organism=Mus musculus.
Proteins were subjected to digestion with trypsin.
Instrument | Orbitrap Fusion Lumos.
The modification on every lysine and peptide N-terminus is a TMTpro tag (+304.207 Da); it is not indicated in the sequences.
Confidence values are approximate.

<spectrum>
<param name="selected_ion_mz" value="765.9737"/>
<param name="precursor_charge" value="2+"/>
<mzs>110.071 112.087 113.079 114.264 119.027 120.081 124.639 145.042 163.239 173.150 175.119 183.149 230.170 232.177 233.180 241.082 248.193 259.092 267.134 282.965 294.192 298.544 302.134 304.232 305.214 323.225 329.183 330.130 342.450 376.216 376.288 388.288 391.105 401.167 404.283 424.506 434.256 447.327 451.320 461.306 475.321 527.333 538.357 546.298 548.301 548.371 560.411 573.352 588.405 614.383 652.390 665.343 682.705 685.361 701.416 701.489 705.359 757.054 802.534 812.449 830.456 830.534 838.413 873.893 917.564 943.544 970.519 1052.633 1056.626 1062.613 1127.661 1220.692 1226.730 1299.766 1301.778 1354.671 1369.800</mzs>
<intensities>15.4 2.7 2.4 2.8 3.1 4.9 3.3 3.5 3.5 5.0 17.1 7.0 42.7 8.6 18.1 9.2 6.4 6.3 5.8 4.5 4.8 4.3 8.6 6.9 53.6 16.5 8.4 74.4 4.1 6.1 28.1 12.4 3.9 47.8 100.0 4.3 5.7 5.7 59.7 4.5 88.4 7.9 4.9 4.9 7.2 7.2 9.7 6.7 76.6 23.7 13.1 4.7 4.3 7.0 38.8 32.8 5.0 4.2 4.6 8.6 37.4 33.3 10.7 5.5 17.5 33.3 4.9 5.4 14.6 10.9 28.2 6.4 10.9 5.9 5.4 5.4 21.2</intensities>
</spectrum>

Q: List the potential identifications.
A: VAIIESYK
Estimated confidence: firm

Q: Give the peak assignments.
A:
tag ion: 305.21
a_1: 376.29
b_1: 404.28
a_2: 447.33
y_1: 451.32
b_2: 475.32
a_3: 560.41
b_3: 588.41
y_2: 614.38
y_3: 701.42
b_4: 701.49
a_5: 802.53
y_4-H2O: 812.45
y_4: 830.46
b_5: 830.53
b_6: 917.56
y_5: 943.54
y_6: 1056.63
b_7-H2O: 1062.61
y_7: 1127.66